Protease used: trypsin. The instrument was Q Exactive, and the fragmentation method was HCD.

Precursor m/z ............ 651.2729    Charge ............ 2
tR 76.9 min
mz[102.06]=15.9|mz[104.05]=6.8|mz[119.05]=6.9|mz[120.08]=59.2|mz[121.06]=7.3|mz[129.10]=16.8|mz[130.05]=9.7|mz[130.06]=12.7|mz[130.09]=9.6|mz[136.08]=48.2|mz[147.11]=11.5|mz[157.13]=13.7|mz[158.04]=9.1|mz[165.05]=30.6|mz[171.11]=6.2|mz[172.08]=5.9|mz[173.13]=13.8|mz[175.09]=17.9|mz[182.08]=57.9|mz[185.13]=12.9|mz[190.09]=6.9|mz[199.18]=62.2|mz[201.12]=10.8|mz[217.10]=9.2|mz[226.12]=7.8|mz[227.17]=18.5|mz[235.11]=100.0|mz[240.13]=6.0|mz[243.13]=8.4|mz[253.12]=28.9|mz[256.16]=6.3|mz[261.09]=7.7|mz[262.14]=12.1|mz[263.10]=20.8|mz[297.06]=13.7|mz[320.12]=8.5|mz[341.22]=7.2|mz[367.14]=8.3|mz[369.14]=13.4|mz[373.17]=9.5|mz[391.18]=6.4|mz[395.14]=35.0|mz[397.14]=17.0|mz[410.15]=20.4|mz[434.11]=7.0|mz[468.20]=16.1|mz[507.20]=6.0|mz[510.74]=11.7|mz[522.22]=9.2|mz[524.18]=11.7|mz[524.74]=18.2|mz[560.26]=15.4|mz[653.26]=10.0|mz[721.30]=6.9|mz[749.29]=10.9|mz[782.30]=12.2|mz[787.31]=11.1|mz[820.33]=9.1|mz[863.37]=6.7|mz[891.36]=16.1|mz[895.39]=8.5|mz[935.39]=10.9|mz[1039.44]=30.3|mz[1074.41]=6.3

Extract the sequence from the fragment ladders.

For the precursor at m/z 651.2729 in charge state 2+, the neutral mass is 1300.531 Da.

y ladder, starting at 19.018 for water plus a proton, read from the C-terminus:
y1 147.11: +128.09 = K
y2 262.14: +115.03 = D
y3 391.18: +129.04 = E
y4 522.22: +131.04 = M
y5 653.26: +131.04 = M
y6 782.30: +129.04 = E
y7 895.39: +113.09 = L/I
y9 1039.44: +144.05 = a mass that would fit G + S
Step from the last y ion to MH+: 262.10 = a mass that would fit D + F, or M + M

With a proton (1.007) as the starting point, the b ladder from the N-terminus reads:
b2 263.10: +262.09 = a mass that would fit D + F, or M + M
b3 320.12: +57.02 = G

Across the two ladders, b 320.12 to the complement of y 895.39: 87.04 = S

From these steps alone: [262.09 Da]GSLEMMEDK. I and L are not distinguished.

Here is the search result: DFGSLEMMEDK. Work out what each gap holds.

262.09 Da is DF, whose residues add up to 262.095.
Its calculated mass is 1300.532 Da, and the precursor gives 1300.531.

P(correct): 0.99
Interpreted peaks: 102.06 = imm(E); 104.05 = imm(M); 120.08 = imm(F); 129.10 = y1-H2O; 130.09 = y1-NH3; 147.11 = y1; 235.11 = a2; 262.14 = y2; 263.10 = b2; 320.12 = b3; 373.17 = y3-H2O; 391.18 = y3; 522.22 = y4; 653.26 = y5; 782.30 = y6; 895.39 = y7; 1039.44 = y9